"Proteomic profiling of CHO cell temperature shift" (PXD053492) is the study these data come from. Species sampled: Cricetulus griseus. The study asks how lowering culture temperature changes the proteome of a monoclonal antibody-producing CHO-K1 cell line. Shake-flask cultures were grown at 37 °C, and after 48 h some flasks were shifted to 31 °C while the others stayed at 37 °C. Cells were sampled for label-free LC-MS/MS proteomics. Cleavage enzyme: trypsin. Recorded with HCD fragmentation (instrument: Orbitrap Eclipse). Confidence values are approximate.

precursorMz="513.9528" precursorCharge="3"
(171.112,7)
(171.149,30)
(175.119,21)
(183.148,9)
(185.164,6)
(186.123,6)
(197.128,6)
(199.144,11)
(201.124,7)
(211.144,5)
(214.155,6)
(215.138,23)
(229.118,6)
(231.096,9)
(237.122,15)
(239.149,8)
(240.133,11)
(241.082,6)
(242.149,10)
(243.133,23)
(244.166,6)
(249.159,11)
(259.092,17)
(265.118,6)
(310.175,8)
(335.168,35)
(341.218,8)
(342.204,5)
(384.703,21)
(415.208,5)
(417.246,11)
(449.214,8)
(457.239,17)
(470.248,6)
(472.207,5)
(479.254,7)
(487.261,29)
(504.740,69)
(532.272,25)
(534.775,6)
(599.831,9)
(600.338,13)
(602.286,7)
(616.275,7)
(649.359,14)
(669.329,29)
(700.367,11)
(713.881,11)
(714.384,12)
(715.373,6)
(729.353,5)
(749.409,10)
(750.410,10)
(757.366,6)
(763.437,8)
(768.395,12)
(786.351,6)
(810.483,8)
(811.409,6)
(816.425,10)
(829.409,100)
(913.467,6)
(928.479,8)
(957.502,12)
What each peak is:
y1 175.12
y3 472.21
y6 829.41
y6^2 415.21
y7 957.50
y7^2 479.25
y9^2 599.83
y10^2 649.36
y11^2 713.88
b2 243.13
b3 342.20
y8-NH3^2 534.78
a2 215.14
int VLQ 341.22
y9^2 13C 600.34
y11^2 13C 714.38
Best candidate: IEVLQKPFIC[Carbamidomethyl]HR (prob. 99%)
Mods: carbamidomethylation on C10
Formula: C70H114N20O17S
Mass error: -1.7 ppm
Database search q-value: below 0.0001
Taxon: Cricetulus griseus
Observed mass: 1538.837 Da
Order not fixed by the main ion series: L4-Q5, P7-I9, C10-H11
Further peaks fit a co-eluting peptide: LPTIDPNTR (2+), giving b2 211.14, y4 487.26, y5 602.29, y6 715.37, y8 913.47